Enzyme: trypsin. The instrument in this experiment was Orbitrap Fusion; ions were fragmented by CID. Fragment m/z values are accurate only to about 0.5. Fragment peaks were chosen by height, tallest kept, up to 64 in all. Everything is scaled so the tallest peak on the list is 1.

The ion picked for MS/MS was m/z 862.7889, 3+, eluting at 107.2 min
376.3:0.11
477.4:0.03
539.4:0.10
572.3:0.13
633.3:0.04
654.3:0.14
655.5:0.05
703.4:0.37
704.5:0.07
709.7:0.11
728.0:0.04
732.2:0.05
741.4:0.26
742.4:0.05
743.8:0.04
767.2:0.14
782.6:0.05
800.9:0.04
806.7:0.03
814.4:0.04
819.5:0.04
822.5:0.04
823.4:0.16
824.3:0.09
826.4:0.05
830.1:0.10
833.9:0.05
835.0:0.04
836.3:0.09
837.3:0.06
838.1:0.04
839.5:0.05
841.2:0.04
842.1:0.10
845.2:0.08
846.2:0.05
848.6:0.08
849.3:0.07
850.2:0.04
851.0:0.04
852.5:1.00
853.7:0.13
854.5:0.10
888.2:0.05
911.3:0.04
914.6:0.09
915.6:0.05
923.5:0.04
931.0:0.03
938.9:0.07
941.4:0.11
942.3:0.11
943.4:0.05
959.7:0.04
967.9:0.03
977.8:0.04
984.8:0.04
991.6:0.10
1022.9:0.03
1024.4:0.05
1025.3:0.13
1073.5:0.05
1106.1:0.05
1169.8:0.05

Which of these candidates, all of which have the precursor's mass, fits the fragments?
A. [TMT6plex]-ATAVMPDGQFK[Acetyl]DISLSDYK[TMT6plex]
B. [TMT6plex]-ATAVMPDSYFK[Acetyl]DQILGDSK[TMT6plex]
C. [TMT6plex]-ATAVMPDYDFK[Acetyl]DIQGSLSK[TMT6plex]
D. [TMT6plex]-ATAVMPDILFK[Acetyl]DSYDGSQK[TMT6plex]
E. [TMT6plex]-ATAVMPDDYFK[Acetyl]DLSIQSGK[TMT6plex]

It's A: [TMT6plex]-ATAVMPDGQFK[Acetyl]DISLSDYK[TMT6plex]. The b and y ions that match come to 20 for A, 8 for B, 9 for C, 8 for D and 9 for E.

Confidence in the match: almost certain
Peak annotations: 376.3: y1; 539.4: y2; 572.3: b4; 654.3: y3; 655.5: y3 isotope; 703.4: b5; 704.5: b5 isotope; 709.7: b11^2; 741.4: y4; 742.4: y4 isotope; 767.2: b12^2; 823.4: b13^2; 836.3: y12^2 or y5-18; 914.6: b15-18^2; 941.4: y6; 1106.1: b18^2